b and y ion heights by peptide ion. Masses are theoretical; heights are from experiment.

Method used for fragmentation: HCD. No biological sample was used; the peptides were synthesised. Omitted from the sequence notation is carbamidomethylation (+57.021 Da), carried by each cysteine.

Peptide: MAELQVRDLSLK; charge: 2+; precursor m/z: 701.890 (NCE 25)
147.113, 77 [y1]
203.085, 25 [b2]
260.197, 46 [y2]
332.127, 39 [b3]
347.229, 28 [y3]
445.212, 13 [b4]
460.313, 100 [y4]
479.788, 4 [y8++]
536.330, 46 [y9++]
572.295, 18 [b10++]
573.270, 10 [b5]
575.340, 12 [y5]
600.851, 38 [y10++]
628.837, 8 [b11++]
636.370, 41 [y11++]
672.339, 7 [b6]
731.441, 20 [y6]
828.440, 6 [b7]
830.509, 25 [y7]
943.467, 96 [b8]
958.568, 35 [y8]
1056.551, 31 [b9]
1071.652, 17 [y9]
1143.583, 54 [b10]
1200.695, 13 [y10]
1256.667, 94 [b11]
1271.732, 7 [y11]

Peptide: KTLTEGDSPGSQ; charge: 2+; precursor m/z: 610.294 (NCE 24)
147.076, 70 [y1]
230.150, 2 [b2]
234.108, 27 [y2]
291.130, 4 [y3]
343.234, 9 [b3]
388.183, 100 [y4]
444.282, 10 [b4]
465.232, 2 [b9++]
475.215, 17 [y5]
493.743, 4 [b10++]
537.259, 9 [b11++]
573.324, 18 [b5]
630.346, 3 [b6]
647.263, 13 [y7]
745.373, 19 [b7]
776.306, 8 [y8]
832.405, 78 [b8]
877.353, 10 [y9]
929.457, 4 [b9]
986.479, 24 [b10]
990.437, 2 [y10]
1073.511, 56 [b11]

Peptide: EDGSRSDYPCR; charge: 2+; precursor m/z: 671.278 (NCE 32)
175.119, 16 [y1]
335.150, 6 [y2]
432.202, 13 [y3]
549.243, 100 [y9++]
595.266, 59 [y4]
606.757, 33 [y10++]
632.263, 6 [b6]
710.293, 7 [y5]
747.290, 51 [b7]
797.325, 10 [y6]
910.354, 17 [b8]

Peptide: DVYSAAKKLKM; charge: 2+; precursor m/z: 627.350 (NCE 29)
150.058, 4 [y1]
215.103, 36 [b2]
278.153, 26 [y2]
378.166, 16 [b3]
391.237, 7 [y3]
395.254, 3 [y7++]
438.770, 19 [y8++]
465.198, 6 [b4]
488.777, 1 [b9++]
519.332, 12 [y4]
520.302, 100 [y9++]
536.235, 2 [b5]
552.824, 92 [b10++]
569.836, 14 [y10++]
607.272, 6 [b6]
647.427, 13 [y5]
718.464, 20 [y6]
789.502, 19 [y7]
863.462, 8 [b8]
876.534, 36 [y8]
976.546, 17 [b9]
1039.597, 26 [y9]
1104.641, 1 [b10]